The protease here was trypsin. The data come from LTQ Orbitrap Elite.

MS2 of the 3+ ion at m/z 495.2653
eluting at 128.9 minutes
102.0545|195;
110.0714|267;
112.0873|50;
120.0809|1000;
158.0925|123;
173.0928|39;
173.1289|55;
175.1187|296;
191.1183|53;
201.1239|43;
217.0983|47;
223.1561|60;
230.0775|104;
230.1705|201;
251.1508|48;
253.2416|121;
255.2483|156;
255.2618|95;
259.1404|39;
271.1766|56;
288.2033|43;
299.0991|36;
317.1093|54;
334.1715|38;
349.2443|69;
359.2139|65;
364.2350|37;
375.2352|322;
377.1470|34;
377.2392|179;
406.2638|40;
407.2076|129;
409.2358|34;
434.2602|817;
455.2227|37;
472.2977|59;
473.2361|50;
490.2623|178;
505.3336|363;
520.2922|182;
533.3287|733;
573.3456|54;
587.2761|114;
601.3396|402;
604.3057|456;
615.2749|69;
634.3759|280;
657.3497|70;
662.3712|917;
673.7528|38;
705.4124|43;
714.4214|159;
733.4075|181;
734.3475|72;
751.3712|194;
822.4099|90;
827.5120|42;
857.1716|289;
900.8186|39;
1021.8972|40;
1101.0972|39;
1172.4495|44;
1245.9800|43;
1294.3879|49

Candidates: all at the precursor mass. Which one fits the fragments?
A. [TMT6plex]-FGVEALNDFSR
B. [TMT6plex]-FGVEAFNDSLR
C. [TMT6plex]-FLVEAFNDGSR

B ([TMT6plex]-FGVEAFNDSLR).

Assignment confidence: 99%
Fragment annotation:
mz,ion
102.0545,Imm-E
112.0873,Imm-R-NH3
120.0809,Imm-F
158.0925,y1-NH3
173.1289,SL-CO internal
175.1187,y1
201.1239,SL internal
230.0775,ND internal
230.1705,cleaved tag
271.1766,y2-NH3
288.2033,y2
299.0991,NDS-H2O internal
317.1093,NDS internal
349.2443,a1
375.2352,y3
377.1470,FND internal
377.2392,b1
406.2638,a2
434.2602,b2
473.2361,y4-NH3
490.2623,y4
505.3336,a3
533.3287,b3
587.2761,y5-NH3
604.3057,y5
634.3759,a4
662.3712,b4
705.4124,a5
733.4075,b5
734.3475,y6-NH3
751.3712,y6
822.4099,y7